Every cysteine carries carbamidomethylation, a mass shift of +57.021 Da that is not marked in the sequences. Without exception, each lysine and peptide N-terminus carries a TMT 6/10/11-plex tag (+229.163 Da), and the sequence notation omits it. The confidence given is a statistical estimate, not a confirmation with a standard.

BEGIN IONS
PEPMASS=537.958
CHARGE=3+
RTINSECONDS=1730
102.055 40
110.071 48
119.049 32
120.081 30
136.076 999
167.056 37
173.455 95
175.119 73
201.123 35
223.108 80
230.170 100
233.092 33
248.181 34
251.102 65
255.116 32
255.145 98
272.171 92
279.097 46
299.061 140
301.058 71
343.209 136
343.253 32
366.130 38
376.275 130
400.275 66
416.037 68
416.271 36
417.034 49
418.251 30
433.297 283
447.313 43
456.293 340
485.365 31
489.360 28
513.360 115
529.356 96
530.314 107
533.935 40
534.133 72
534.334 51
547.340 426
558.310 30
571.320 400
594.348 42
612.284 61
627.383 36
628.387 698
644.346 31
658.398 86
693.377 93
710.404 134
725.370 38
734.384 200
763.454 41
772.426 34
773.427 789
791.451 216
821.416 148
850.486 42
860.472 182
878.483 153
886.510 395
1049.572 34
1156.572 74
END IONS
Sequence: LGLDYSYDLAPR
Assignment confidence: almost certain, 99%
Monoisotopic mass: 1610.8507 Da | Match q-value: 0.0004 | Species: Homo sapiens | Neutral mass: 1610.852 Da
Fragment assignments: imm Y (136.076), y1 (175.119), internal YS-CO (223.108), cleaved tag (230.170), internal YS-H2O (233.092), internal YS (251.102), y2-NH3 (255.145), y2 (272.171), internal DY (279.097), y3 (343.209), b1 (343.253), internal DYS (366.130), b2 (400.275), y4 (456.293), a3 (485.365), b3 (513.360), y5 (571.320), b4 (628.387), y6 (734.384), a5 (763.454), b5 (791.451), y7 (821.416), a6 (850.486), b6-H2O (860.472), b6 (878.483), b8 (1156.572)

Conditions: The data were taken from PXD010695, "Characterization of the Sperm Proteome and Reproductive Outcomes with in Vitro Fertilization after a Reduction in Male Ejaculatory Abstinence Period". Material from Homo sapiens was analysed. Sample details: material: sperm from semen; clinical group: normal. Protein digestion was performed with trypsin. Instrument and fragmentation method: Orbitrap Fusion, HCD.